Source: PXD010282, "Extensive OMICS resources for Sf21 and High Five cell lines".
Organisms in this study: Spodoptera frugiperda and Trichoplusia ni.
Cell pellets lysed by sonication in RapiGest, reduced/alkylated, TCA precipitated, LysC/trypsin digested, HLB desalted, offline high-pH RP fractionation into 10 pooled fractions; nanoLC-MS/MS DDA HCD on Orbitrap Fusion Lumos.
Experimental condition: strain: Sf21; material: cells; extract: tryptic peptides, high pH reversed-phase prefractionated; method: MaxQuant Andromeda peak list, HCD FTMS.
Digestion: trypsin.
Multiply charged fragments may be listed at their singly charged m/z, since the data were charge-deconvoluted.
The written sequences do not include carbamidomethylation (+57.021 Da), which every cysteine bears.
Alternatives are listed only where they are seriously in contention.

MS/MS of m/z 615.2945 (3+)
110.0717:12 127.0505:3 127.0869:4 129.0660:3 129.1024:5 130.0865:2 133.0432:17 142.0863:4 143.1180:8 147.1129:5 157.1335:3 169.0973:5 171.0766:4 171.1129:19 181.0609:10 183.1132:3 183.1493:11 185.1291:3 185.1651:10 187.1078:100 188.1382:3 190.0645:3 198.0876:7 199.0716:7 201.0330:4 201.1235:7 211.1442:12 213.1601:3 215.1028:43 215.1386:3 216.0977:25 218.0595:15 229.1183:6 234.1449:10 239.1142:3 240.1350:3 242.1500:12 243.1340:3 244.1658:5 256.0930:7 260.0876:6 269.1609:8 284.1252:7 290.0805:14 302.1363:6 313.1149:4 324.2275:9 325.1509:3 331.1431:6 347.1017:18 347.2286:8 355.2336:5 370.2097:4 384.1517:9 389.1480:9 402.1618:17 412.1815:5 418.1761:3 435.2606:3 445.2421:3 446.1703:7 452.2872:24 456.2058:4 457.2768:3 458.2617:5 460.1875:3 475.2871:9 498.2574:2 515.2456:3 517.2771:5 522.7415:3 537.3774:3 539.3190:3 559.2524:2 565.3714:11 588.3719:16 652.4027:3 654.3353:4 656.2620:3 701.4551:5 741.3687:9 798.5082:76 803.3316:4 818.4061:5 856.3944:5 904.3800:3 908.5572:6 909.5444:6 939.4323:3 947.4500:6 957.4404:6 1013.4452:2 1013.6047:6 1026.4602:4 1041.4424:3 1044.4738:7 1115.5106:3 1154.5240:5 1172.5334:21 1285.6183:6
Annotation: 1172.5334 (y11), 171.1129 (b2), 133.0432 (Imm-C(cam)), 110.0717 (Imm-H), 741.3687 (y6), 143.1180 (a2), 269.1609 (y2), 1044.4738 (y9), 1285.6183 (y12), 331.1431 (b3), 957.4404 (y8), 1154.5240 (y11-H2O), 856.3944 (y7), 517.2771 (y4), 370.2097 (y3), 1026.4602 (y9-H2O), 654.3353 (y5), 522.7415 (y9++), 460.1875 (b4), 939.4323 (y8-H2O), 1115.5106 (y10), 559.2524 (b5)
Putative peptide: IGCEVIGASTDSHFTHL
Probability correct: 99%
Error: +2.5 ppm
Bonds covered: 14 of 16
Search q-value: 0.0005
Peptide ends: one end was not made by the enzyme
Order not fixed by the main ion series: I1-G2, H16-L17